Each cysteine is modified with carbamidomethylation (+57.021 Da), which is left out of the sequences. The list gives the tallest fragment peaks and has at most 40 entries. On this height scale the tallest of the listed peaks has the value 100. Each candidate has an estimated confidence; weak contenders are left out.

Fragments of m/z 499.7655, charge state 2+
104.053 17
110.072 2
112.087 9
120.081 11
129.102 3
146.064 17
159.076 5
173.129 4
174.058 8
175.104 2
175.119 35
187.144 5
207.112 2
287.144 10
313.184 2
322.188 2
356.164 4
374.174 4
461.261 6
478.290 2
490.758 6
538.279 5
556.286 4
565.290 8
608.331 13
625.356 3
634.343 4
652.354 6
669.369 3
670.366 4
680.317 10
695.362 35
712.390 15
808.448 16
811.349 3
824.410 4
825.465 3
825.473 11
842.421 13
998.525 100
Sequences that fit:
- (+42.01)-MLSFFRR (prob. 99%)
PTMs: acetylation on the N-terminus; Molecular formula: C46H71N13O10S; Error: -0.3 ppm; Explained intensity: 80%; Bond coverage: 5 of 6; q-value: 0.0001; Measured neutral mass: 997.516 Da; Order taken from the database: F5-R6
Annotated peaks: 104.053 -> imm M | 112.087 -> imm R-NH3 | 120.081 -> imm F | 146.064 -> a1 | 174.058 -> b1 | 175.119 -> y1 | 287.144 -> b2 | 313.184 -> y4 2+ | 356.164 -> b3-H2O | 374.174 -> b3 | 461.261 -> y3-NH3 | 478.290 -> y3 | 490.758 -> precursor-H2O 2+ | 538.279 -> internal SFFR | 608.331 -> y4-NH3 | 625.356 -> y4 | 695.362 -> y5-NH3 | 712.390 -> y5 | 808.448 -> y6-NH3 | 824.410 -> b6 | 825.473 -> y6 | 998.525 -> precursor

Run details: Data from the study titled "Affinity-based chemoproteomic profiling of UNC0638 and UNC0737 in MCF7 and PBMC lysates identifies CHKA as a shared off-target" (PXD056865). Taxon: Homo sapiens. Recorded for this sample: strain: MCF7; material: whole cell lysate; extract: affinity pull-down on immobilised UNC0965 (biotinylated UNC0638). Protein cleavage by trypsin. Spectrometer: Q Exactive. Fragments with a clear isotope pattern were recalculated as singly charged ions.